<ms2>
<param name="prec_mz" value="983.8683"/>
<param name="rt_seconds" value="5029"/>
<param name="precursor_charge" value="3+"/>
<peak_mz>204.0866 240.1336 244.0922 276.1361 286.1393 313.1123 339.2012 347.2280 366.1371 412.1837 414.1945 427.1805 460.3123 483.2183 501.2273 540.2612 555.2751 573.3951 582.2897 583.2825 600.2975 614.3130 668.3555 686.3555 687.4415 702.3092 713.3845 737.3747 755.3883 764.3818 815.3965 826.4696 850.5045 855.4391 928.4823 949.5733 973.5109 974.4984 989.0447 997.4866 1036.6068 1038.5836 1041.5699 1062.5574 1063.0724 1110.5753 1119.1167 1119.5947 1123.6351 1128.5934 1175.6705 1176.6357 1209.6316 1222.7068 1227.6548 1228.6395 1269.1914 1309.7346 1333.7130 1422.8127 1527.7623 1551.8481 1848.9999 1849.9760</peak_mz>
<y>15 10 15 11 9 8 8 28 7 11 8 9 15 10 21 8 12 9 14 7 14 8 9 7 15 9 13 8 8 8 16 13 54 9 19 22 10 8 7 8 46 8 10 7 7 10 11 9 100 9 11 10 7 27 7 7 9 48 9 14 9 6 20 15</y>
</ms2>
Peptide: AVDQSVLLM(+15.99)KPEAELSVSSVYNLLTVK - 0.99
Modified residues: oxidation on M9
Monoisotopic mass: 2948.5780 Da
Error: +1.7 ppm
Cleavages seen: 20 of 26
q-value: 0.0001
From protein: Pregnancy zone protein (PZP, P20742)
Position in protein: 595-621
Species: Homo sapiens
Measured neutral mass: 2948.583 Da
Order not shown by the fragments: A1-D3, P11-A13, T25-K27
Fragment ions: 1123.6351: y10, 850.5045: y7, 1309.7346: y12, 1036.6068: y9, 347.2280: y3, 1222.7068: y11, 949.5733: y8, 501.2273: b5, 1848.9999: y17, 1849.9760: b18-CH4SO, 460.3123: y4, 687.4415: y6, 244.0922: int(DQ), 582.2897: b6-H2O, 1422.8127: y13, 600.2975: b6, 713.3845: b7, 826.4696: b8, 276.1361: int(M(+15.99)K), 1119.1167: y20++, 1175.6705: y21++, 483.2183: b5-H2O, 1110.5753: y20-NH3++, 973.5109: b9, 855.4391: b16-H2O++, 573.3951: y5, 1527.7623: b14, 286.1393: b3, 427.1805: int(PEAE), 755.3883: b14-H2O++, 764.3818: b14++, 414.1945: b4, 583.2825: b6-NH3, 989.0447: y18++, 1062.5574: y19++, 1551.8481: y14

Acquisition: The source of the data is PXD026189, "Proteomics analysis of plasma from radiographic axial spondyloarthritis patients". The sample is from Homo sapiens. Experimental condition: material: depleted plasma; treatment: adalimumab; clinical group: axial spondyloarthritis, non-responder. The digestion used trypsin. The data come from Q Exactive HF.